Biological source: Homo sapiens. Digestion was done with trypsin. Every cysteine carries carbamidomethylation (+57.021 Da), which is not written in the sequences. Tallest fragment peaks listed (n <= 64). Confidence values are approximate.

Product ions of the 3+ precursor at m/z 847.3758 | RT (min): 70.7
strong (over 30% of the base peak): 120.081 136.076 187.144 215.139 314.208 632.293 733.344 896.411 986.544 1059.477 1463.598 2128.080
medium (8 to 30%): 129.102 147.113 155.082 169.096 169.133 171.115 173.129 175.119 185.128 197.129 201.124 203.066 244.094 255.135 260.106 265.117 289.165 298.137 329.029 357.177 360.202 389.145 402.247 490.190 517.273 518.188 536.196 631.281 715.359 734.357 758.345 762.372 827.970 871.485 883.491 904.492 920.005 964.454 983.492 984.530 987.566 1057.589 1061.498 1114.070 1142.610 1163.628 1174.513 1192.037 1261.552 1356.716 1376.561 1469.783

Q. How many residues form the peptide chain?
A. A total of 21 residues.

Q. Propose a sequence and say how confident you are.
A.
#1 EYNELLMAISDSDYYTDDINR (near certain)

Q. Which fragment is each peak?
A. 175.119 = y1 +R; 289.165 = y2 +N; 402.247 = y3 +I; 517.273 = y4 +D; 632.293 = y5 +D; 733.344 = y6 +T; 896.411 = y7 +Y; 1059.477 = y8 +Y; 1174.513 = y9 +D; 1261.552 = y10 +S; 631.281 = y10++; 1376.561 = y11 +D; 1463.598 = y12 +S; 536.196 = b4; 762.372 = b6 +LL; 964.454 = b8 +MA; 389.145 = b3-H2O; 518.188 = b4-H2O; 265.117 = a2; 173.129 = int(IS-CO); 185.128 = int(AI); 201.124 = int(IS); 203.066 = int(SD); 244.094 = int(NE); 357.177 = int(NEL); 136.076 = immonium Y

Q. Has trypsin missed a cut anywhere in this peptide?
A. No, none.

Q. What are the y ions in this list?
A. y1, y2, y3, y4, y5, y6, y7, y8, y9, y10, y11 and y12.